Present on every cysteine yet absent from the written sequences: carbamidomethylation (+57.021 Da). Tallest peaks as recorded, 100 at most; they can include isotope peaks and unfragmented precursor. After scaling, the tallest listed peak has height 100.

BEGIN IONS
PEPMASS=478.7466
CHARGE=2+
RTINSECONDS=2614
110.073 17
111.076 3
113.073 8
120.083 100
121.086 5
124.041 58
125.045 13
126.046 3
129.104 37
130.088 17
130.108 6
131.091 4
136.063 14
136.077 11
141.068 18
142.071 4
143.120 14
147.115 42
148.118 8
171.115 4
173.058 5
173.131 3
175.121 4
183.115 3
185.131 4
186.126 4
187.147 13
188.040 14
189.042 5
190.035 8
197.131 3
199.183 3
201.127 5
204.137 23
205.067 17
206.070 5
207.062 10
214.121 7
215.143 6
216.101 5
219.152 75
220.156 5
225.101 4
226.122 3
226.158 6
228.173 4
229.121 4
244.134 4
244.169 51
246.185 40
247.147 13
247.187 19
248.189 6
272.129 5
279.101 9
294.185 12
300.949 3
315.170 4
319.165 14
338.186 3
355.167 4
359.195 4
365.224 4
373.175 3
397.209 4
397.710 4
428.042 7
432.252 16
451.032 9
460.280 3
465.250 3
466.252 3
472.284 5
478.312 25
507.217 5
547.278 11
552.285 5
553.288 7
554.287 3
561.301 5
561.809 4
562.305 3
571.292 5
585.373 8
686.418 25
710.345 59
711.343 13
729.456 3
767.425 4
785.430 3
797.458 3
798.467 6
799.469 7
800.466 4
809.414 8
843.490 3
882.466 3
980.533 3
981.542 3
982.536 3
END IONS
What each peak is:
- 147.115: y1
- 204.137: y2
- 319.165: y3
- 432.252: y4
- 547.278: y5
- 710.345: y6
- 809.414: y7
- 247.147: b2
- 129.104: y1-18
- 130.088: y1-17
- 186.126: y2-18
- 219.152: a2
- 507.217: int(YDLD)
- 120.083: Imm-F
- 136.077: Imm-Y
- 121.086: Imm-F 13C
- 130.108: y1-18 13C
- 131.091: y1-17 13C
- 148.118: y1 13C
- 220.156: a2 13C
- 711.343: y6 13C
Best match: FVYDLDGK, 99%
Chemical formula: C45H65N9O14
Mass error: +14.2 ppm
Intensity explained: 42%
Bonds covered: 7 of 7
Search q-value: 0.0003

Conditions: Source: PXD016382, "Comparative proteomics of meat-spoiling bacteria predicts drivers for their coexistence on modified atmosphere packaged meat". Sample conditions: material: bacterial cells; medium: meat simulation medium; time: exponential growth phase. Digest: trypsin. Precursors were fragmented using HCD; instrument: Q Exactive HF-X.